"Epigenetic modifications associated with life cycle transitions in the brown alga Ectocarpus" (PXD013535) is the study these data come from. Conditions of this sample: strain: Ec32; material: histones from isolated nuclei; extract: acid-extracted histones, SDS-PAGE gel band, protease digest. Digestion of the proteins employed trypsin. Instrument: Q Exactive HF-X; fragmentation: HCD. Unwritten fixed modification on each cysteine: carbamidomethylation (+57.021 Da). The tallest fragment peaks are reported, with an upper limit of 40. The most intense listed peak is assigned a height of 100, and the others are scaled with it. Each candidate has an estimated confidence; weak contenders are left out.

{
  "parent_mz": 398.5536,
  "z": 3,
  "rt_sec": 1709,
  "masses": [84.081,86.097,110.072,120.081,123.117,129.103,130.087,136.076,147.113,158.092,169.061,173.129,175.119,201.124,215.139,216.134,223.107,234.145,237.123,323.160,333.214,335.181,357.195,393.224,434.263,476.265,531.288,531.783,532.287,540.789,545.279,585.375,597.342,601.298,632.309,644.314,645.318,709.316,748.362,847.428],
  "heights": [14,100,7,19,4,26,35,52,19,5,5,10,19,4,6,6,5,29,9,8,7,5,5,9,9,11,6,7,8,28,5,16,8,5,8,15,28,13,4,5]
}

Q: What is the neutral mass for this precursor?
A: A neutral mass of 1192.639 Da follows from (m/z − 1.00728) × 3.

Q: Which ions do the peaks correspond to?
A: y1 at 147.113 | y2 at 234.145 | y3 at 333.214 | y4 at 434.263 | y8++ at 476.265 | y9++ at 540.789 | b5 at 597.342 | y1-H2O at 129.103 | y1-NH3 at 130.087 | y2-H2O at 216.134 | y9-H2O++ at 531.783 | a2 at 215.139 | internal TV-CO at 173.129 | internal TV at 201.124 | imm K-NH3 at 84.081 | imm L/I at 86.097 | imm Y at 136.076 | y9-H2O++ 13C at 532.287

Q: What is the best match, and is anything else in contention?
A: LERPTYTVSK (strong)